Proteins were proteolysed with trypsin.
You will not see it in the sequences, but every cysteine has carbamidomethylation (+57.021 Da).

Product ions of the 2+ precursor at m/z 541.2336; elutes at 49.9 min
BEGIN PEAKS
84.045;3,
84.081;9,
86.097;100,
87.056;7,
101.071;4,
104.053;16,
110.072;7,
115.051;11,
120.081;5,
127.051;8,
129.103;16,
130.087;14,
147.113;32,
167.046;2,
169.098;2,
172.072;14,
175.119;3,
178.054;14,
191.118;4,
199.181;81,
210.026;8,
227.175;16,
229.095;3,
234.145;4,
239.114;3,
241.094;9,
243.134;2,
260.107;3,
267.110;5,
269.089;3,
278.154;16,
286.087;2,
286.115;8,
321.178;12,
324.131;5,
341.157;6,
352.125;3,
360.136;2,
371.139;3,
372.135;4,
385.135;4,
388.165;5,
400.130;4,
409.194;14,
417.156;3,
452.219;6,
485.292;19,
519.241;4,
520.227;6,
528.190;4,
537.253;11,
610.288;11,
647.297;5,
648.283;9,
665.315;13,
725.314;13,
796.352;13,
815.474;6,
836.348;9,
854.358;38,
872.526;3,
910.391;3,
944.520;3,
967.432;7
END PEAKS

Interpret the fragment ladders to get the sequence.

The neutral mass is 1080.453 Da for the 2+ precursor at m/z 541.2336.

Beginning at water plus a proton (19.018), read the y ions from the C-terminus:
y1 147.113: +128.095 = K
y2 278.154: +131.041 = M
y3 409.194: +131.040 = M
y4 537.253: +128.059 = Q
y5 665.315: +128.062 = Q
y6 796.352: +131.037 = M
y7 910.391: +114.039 = N
From the final y ion to the full peptide (MH+): 171.07 = a gap that fits G + N (order open)

Reading the b ions from the N-terminus, with a proton (1.007) as the start:
b? 115.051: +114.044 = maybe N, or G + G
b? 172.072: +57.021 = G
b? 286.115: +114.043 = N
b? 417.156: +131.041 = M

These singly charged ions give only part of the sequence: [gap 114.044]GNMQQMMK.

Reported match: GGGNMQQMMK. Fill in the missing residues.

GG accounts for the 114.044 gap (calc. 114.043).
Its calculated mass is 1080.451 Da, and the precursor gives 1080.453.

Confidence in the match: 99%
Fragment assignments:
- 147.113: y1
- 104.053: M immonium
- 278.154: y2
- 129.103: y1-H2O
- 409.194: y3
- 130.087: y1-NH3
- 172.072: b3
- 796.352: y6
- 665.315: y5
- 537.253: y4
- 115.051: b2
- 648.283: y5-NH3
- 84.081: K-NH3 immonium
- 286.115: b4
- 87.056: a2
- 520.227: y4-NH3
- 388.165: internal MQQ
- 101.071: Q immonium
- 519.241: y4-H2O
- 400.130: b5-NH3
- 528.190: b6-NH3
- 417.156: b5
- 84.045: Q-NH3 immonium
- 269.089: b4-NH3
- 229.095: internal GGN
- 910.391: y7
- 360.136: internal GGNM
Probable second peptide in the scan: LIEDGTMSSK, charge 2, m/z 540.77; its peaks: b2 227.175, y2 234.145, y3 321.178, y4 452.219, y6 610.288, y7 725.314, y8 854.358